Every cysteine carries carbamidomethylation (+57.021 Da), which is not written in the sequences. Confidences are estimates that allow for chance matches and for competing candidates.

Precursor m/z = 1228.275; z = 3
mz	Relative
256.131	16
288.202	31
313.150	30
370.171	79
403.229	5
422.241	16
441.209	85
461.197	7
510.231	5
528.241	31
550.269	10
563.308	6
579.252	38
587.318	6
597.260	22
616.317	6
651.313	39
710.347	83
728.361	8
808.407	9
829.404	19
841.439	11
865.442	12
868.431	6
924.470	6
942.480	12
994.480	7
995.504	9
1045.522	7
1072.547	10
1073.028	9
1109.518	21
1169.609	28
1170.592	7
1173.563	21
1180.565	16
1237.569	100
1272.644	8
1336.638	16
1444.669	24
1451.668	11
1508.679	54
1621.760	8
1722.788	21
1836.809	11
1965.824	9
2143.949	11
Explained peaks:
y2 +LR 288.202
y3 +D 403.229
y4 +M[Oxidation] 550.269
y5 +T 651.313
y7 +TI 865.442
y8 +E 994.480
y9 +D 1109.518
y10 +A 1180.565
y11 +G 1237.569
y12 +V 1336.638
y13 +D 1451.668
y14 +G 1508.679
y15 +L 1621.760
y16 +T 1722.788
y20++ 1072.547
b3 +[Acetyl]-AAA 256.131
b4 +G 313.150
b5 +G 370.171
b6 +A 441.209
b7 +S 528.241
b9 +SI 728.361
b10 +I 841.439
b11 +T 942.480
b13 +QV 1169.609
y5-CH4SO 587.318
y12-CH4SO 1272.644
b7-H2O 510.231
b8-H2O 597.260
b9-H2O 710.347
b11-H2O 924.470
int(PPIN) 422.241
Possible sequences:
#1 [Acetyl]-AAAGGASSIITQVQQGGPPINTLGDVGADETITM[Oxidation]DLR, probability 99%
Chemical formula: C154H256N44O58S
Monoisotopic mass: 3681.8156 Da
Share of listed intensity explained: 81%
Bonds covered: 24 of 36
From protein: Uncharacterized protein (SMACR_03826, A0A8S8ZLJ8)
Protein's organism: Sordaria macrospora
Precursor neutral mass: 3681.803 Da

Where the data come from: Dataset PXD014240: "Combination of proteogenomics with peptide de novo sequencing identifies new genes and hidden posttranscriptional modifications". Species sampled: Sordaria macrospora. Experimental condition: strain: R19027 (wild type); genotype: wild type; genome: PRJNA391581; material: mycelium; time: 7 days; medium: BMM liquid medium; method: trypsin digestion, pH 8. Cleavage enzyme: trypsin.